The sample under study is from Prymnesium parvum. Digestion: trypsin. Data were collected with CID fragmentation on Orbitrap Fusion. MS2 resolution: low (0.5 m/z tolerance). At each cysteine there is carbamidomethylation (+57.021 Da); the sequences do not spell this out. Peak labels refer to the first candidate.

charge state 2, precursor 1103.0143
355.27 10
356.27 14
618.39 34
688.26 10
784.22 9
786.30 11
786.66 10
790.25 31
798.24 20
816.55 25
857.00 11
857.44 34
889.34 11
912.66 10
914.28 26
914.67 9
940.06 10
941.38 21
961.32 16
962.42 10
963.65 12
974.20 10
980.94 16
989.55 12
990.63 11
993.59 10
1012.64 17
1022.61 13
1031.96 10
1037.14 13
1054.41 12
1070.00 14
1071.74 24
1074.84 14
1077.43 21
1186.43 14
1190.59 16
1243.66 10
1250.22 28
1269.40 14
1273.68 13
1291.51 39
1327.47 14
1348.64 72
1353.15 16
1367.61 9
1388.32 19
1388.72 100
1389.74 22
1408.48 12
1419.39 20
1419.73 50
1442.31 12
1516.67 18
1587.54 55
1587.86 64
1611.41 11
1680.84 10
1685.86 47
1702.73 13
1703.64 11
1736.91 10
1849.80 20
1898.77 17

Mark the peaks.
1291.51 (y11); 1348.64 (y12 +G); 1419.73 (y13 +A); 1587.86 (y15 +PA); 1702.73 (y16 +D); 1849.80 (y17 +F); 1031.96 (y20(2+) +AAA); 356.27 (b5); 618.39 (b7 +FD); 786.30 (b9 +PA); 857.44 (b10 +A); 914.28 (b11 +G); 1243.66 (b14 +PTM); 1685.86 (b18); 1898.77 (b20 +NV); 993.59 (b12-18); 1703.64 (y16 13C)

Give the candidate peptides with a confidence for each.
AAAAAFDPAAGPTMDEVVNVCK (99%)

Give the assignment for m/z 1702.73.
m/z 1702.73 is y16: the last 16 residues (DPAAGPTMDEVVNVCK), charge 1+.

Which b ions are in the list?
b5, b7, b9, b10, b11, b14, b18 and b20.

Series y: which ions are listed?
y11, y12, y13, y15, y16, y17 and y20.